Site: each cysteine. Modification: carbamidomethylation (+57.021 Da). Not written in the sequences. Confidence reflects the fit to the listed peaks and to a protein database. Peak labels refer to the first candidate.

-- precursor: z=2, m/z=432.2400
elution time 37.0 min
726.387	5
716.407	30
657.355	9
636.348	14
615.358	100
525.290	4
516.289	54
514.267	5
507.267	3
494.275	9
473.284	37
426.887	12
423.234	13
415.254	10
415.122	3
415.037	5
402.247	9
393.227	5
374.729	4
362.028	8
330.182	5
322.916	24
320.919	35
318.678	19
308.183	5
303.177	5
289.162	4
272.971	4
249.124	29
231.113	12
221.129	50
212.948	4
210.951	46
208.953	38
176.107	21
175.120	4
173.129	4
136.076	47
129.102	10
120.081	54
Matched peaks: {"y1 +R": 175.120, "y2 +N": 289.162, "y3 +L": 402.247, "y4 +N": 516.289, "y5 +V": 615.358, "y5++": 308.183, "y6 +T": 716.407, "b2 +FT": 249.124, "b2-H2O": 231.113, "b3-H2O": 330.182, "a2": 221.129, "p-H2O++": 423.234, "imm. F": 120.081}
Shortlist:
* FTVNLNR 99%
Modified residues: none
Elemental formula: C38H62N12O11
Error: -0.8 ppm
Explained intensity: 48%
Backbone bonds with an ion: 6 of 6

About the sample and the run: Species sampled: Homo sapiens. Precursor fragmentation: HCD.